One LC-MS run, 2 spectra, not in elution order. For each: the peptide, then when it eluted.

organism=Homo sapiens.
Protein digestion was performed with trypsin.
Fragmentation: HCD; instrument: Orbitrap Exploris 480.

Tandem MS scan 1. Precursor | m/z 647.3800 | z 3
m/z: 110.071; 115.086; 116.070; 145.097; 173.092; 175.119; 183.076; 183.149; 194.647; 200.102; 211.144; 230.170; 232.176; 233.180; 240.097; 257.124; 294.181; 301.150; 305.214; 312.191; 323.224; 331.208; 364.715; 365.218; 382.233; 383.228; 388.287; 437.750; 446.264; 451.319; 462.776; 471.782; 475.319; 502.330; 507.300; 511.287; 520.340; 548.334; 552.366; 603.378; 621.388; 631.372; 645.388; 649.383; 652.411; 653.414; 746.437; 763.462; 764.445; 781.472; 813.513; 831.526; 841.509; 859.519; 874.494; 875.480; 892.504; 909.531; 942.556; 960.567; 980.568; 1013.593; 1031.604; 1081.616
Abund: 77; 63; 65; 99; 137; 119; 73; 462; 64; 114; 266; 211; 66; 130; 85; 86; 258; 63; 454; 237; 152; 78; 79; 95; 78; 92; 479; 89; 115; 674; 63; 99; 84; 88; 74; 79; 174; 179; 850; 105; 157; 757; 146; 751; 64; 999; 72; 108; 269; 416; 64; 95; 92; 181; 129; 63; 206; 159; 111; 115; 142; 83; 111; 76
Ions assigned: y1 = 451.319; y2 = 552.366; y3 = 653.414; y4 = 781.472; y5 = 909.531; y6 = 980.568; y7 = 1081.616; b3 = 649.383; b4 = 746.437; b5 = 859.519; b6 = 960.567; b7 = 1031.604; y4-H2O = 763.462; y4-NH3 = 764.445; y4-H2O++ = 382.233; y5-NH3 = 892.504; y5-H2O++ = 446.264; b3-H2O = 631.372; b4-H2O++ = 364.715; b5-H2O = 841.509; b6-H2O = 942.556; b6-H2O++ = 471.782; b7-H2O = 1013.593; b7-H2O++ = 507.300; a3 = 621.388; a5 = 831.526; int(TA-CO) = 145.097; int(TA) = 173.092; int(PL-CO) = 183.149; int(AQ) = 200.102; int(PL) = 211.144; int(QQ) = 257.124; int(PLT-H2O) = 294.181; int(TAQ) = 301.150; int(PLT) = 312.191; int(PLTA) = 383.228; int(SK(tmtpro)-H2O) = 502.330; int(PLTAQ) = 511.287; int(SK(tmtpro)) = 520.340; tag ion = 305.214
Peptide: ESK(tmtpro)PLTAQQTTK(tmtpro)
Reliability: 99%
tR = 36.7 min

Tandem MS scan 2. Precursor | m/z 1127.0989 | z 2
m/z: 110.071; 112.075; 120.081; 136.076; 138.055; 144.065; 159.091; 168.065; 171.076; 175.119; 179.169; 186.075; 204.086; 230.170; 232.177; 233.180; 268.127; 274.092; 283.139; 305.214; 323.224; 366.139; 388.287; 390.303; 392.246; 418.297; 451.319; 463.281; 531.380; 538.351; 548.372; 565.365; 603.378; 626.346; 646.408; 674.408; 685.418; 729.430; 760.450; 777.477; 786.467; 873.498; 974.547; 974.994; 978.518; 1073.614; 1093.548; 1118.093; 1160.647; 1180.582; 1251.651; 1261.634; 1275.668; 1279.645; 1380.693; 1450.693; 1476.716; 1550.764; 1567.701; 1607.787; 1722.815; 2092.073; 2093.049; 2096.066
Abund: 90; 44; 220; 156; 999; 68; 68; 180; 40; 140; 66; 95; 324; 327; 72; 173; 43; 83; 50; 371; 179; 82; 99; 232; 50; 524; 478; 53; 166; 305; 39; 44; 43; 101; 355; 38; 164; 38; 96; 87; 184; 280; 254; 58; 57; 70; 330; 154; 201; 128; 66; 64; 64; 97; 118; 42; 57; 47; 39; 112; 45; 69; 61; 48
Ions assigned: y1 = 451.319; y2 = 538.351; y3 = 685.418; y4 = 786.467; y5 = 873.498; y6 = 974.547; y7 = 1073.614; y8 = 1160.647; y9 = 1275.668; y11 = 1607.787; y12 = 1722.815; b1 = 418.297; b2 = 531.380; b3 = 646.408; b4 = 760.450; b5 = 978.518; b6 = 1093.548; b7 = 1180.582; b8 = 1279.645; b9 = 1380.693; y10-NH3 = 1476.716; b8-H2O = 1261.634; b10-NH3 = 1450.693; b11-H2O = 1550.764; a1 = 390.303; a8 = 1251.651; precursor-H2O++ = 1118.093; immonium F = 120.081; immonium W = 159.091; tag ion = 305.214
Peptide: (tmtpro)-LLDNW(diox)DSVTSTFSK(tmtpro)
Reliability: 90%
tR = 96.2 min